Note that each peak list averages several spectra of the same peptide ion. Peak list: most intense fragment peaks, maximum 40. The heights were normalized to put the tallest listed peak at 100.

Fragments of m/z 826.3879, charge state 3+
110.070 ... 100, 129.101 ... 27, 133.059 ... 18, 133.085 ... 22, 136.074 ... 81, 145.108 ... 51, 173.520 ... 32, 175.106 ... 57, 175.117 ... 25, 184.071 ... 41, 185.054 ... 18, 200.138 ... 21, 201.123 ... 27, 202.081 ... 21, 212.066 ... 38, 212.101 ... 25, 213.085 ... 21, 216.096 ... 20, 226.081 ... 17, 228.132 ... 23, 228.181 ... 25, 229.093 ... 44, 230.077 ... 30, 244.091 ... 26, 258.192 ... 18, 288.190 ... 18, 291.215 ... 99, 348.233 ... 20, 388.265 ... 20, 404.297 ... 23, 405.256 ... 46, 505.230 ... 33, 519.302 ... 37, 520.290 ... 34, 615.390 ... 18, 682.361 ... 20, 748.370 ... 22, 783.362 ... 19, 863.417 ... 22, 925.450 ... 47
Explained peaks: imm Y = 136.074, tag ion = 145.108, b(1) = 258.192, y(1) = 291.215, b(2) = 405.256, y(3) = 519.302, b(3) = 520.290, y(4) = 682.361, b(5) = 748.370, y(6) = 925.450
Candidate: (+144.10)-IFDNNNM(+15.99)LDSDINEYNNK(+144.10) (90%)
Chemical formula: C99[13C]6H161N27[15N]2O38S | Share of listed intensity explained: 35% | Backbone bonds with an ion: 8 of 17

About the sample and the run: The sample analysed here came from Plasmodium falciparum. Peptide fragmentation: HCD.